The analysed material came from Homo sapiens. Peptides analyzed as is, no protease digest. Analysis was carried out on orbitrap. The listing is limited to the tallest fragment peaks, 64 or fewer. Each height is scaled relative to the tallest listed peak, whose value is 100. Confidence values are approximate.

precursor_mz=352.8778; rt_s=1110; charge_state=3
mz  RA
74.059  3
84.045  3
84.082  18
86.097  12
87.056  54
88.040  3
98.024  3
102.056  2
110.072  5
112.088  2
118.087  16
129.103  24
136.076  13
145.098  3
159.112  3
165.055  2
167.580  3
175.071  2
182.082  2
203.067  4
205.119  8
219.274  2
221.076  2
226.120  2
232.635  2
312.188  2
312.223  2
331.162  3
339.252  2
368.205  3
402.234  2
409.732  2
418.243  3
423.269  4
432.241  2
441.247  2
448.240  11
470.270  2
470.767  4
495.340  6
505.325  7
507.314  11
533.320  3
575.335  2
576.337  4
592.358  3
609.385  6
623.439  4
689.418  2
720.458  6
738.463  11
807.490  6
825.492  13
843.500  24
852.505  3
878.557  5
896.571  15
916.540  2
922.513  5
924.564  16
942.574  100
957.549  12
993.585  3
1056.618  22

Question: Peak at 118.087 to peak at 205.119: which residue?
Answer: The interval measures 87.032 and matches serine (S), residue mass 87.032.

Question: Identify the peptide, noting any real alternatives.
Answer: NPRLKKDSV
How sure: confident

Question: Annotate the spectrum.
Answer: 118.087 = y1, 205.119 = y2, 448.240 = y4, 576.337 = y5, 689.418 = y6, 423.269 = y7 2+, 942.574 = y8, 368.205 = b3, 609.385 = b5, 852.505 = b7, 470.270 = b8 2+, 924.564 = y8-H2O, 232.635 = b4-NH3 2+, 592.358 = b5-NH3, 720.458 = b6-NH3, 418.243 = b7-NH3 2+, 922.513 = b8-NH3, 87.056 = a1, 1056.618 = parent, 175.071 = int(DS-CO), 203.067 = int(DS), 331.162 = int(KDS), 495.340 = int(PRLK), 623.439 = int(PRLKK), 738.463 = int(PRLKKD), 84.082 = imm K-NH3, 86.097 = imm L/I, 88.040 = imm D, 112.088 = imm R-NH3

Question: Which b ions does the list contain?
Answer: b3, b5, b7 and b8.